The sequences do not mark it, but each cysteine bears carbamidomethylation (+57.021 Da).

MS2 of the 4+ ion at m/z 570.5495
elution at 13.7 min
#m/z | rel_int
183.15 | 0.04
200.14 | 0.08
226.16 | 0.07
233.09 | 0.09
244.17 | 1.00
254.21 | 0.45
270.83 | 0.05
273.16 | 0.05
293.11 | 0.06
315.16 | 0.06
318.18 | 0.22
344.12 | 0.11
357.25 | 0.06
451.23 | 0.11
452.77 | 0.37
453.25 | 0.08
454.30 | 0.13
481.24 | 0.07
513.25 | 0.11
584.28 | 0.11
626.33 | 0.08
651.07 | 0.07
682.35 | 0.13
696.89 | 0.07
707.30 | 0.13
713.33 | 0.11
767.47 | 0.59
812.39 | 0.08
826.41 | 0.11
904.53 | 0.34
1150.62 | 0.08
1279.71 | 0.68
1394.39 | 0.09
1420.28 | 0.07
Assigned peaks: 244.17 (y2) | 1279.71 (y11) | 767.47 (y7) | 452.77 (y8++) | 904.53 (y8) | 318.18 (b3) | 454.30 (y4) | 707.30 (b6-NH3) | 513.25 (internal DFIH) | 451.23 (internal IHAE) | 453.25 (a4) | 226.16 (y2-H2O) | 696.89 (y12++) | 481.24 (b4) | 357.25 (y3) | 293.11 (internal YE)
Rank 1: LGFYENYLDFIHAELPLPK
Confidence: almost certain, 99%
Close rivals: nothing close
Elemental formula: C111H159N23O29
Monoisotopic mass: 2278.1674 Da
Explained intensity: 69%
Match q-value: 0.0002

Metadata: Sample details: organism: Helicobacter pylori. The digesting enzyme was trypsin.